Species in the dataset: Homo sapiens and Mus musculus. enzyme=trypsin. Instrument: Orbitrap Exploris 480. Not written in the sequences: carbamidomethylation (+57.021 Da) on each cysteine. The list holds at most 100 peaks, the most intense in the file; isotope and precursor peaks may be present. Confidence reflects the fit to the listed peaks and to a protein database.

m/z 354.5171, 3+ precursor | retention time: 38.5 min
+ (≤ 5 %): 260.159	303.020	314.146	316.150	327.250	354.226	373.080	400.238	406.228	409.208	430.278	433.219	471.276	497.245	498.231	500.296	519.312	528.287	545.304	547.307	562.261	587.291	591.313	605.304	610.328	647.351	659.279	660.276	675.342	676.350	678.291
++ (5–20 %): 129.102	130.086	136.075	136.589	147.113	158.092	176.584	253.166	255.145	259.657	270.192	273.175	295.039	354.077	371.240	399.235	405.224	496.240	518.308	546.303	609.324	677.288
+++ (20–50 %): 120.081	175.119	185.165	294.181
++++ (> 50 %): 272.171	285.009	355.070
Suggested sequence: IREFEDPR
How sure: 99%
Theoretical neutral mass: 1060.5302 Da | Backbone bonds with an ion: 6 of 7 | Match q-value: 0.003 | Precursor neutral mass: 1060.529 Da | Termini: one end was not made by the enzyme | Stretches of unproven order: I1-R2
Fragment ions: 120.081 (immonium F), 136.589 (y2²⁺), 158.092 (y1-NH3), 175.119 (y1), 253.166 (b2-NH3), 255.145 (y2-NH3), 270.192 (b2), 272.171 (y2), 273.175 (y2 isotope), 371.240 (a3), 399.235 (b3), 400.238 (b3 isotope), 433.219 (internal-REF), 498.231 (y4-H2O), 518.308 (a4), 519.312 (a4 isotope), 528.287 (b4-H2O), 546.303 (b4), 547.307 (b4 isotope), 562.261 (internal-REFE), 647.351 (a5), 675.342 (b5), 676.350 (b5 isotope)